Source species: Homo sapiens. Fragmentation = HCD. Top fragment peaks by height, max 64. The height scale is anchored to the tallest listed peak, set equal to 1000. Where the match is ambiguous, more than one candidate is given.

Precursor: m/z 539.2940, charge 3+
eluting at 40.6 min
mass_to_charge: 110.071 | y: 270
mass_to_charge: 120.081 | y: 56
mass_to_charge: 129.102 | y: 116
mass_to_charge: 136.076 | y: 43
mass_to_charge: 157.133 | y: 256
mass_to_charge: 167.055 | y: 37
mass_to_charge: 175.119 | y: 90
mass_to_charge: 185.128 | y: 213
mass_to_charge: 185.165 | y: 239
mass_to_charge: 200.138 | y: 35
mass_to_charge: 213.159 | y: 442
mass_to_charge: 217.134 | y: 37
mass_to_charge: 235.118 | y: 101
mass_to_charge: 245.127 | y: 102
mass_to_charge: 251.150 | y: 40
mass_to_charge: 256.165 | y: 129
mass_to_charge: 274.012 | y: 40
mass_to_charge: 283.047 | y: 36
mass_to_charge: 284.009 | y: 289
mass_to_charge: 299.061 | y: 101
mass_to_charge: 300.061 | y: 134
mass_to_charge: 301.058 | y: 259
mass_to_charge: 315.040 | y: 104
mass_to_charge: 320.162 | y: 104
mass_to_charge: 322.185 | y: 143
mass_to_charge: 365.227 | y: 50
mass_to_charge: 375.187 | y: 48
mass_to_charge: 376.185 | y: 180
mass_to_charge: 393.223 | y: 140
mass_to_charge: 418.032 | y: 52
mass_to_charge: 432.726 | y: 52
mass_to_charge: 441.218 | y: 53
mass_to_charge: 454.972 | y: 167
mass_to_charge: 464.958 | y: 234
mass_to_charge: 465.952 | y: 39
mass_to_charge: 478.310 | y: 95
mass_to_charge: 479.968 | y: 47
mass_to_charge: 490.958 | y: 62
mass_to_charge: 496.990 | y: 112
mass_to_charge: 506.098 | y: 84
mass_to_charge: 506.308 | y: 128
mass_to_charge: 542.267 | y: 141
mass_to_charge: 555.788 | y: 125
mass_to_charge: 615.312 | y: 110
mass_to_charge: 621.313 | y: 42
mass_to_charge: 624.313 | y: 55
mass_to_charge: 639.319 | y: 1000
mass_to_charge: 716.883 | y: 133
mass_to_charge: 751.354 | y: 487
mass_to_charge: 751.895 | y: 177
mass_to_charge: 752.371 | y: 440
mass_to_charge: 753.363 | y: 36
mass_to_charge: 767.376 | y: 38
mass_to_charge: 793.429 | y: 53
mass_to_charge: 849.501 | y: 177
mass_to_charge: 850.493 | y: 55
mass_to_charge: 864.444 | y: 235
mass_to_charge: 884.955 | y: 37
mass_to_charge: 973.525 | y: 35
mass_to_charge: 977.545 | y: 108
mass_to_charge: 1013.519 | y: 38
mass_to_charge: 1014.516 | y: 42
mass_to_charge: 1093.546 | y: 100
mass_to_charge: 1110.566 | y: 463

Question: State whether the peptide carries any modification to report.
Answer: No, nothing to report.

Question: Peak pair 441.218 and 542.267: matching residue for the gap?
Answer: The distance between the peaks is 101.049, which fits the residue mass of threonine (T), 101.048.

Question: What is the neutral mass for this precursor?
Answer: Result 1614.860 Da; calc: (m/z − 1.00728) × 3.

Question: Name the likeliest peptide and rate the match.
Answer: LAALHPFVQPTHER
Assignment confidence: almost certain, 99%

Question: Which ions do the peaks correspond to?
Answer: 175.12 y1 +R, 441.22 y3 +HE, 542.27 y4 +T, 639.32 y5 +P, 320.16 y5^2+, 767.38 y6 +Q, 1013.52 y8 +FV, 1110.57 y9 +P, 555.79 y9^2+, 624.31 y10^2+ +H, 751.90 y13^2+ +AAL, 185.13 b2 +LA, 256.17 b3 +A, 506.31 b5 +LH, 849.50 b8 +PFV, 977.55 b9 +Q, 621.31 y5-18, 375.19 y6-18^2+, 1093.55 y9-17, 615.31 y10-18^2+, 157.13 a2, 478.31 a5, 217.13 int PF-28, 235.12 int HP, 245.13 int PF, 251.15 int LH, 322.19 int ALH, 393.22 int AALH, 110.07 immonium H, 120.08 immonium F, 1014.52 y8 isotope

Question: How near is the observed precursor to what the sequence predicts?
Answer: Calculated m/z 539.2950 implies an error of -1.8 ppm.

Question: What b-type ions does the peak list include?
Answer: b2, b3, b5, b8 and b9.

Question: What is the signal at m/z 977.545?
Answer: m/z 977.545 is assigned as b9, that is, the first 9 residues (LAALHPFVQ), charge 1+.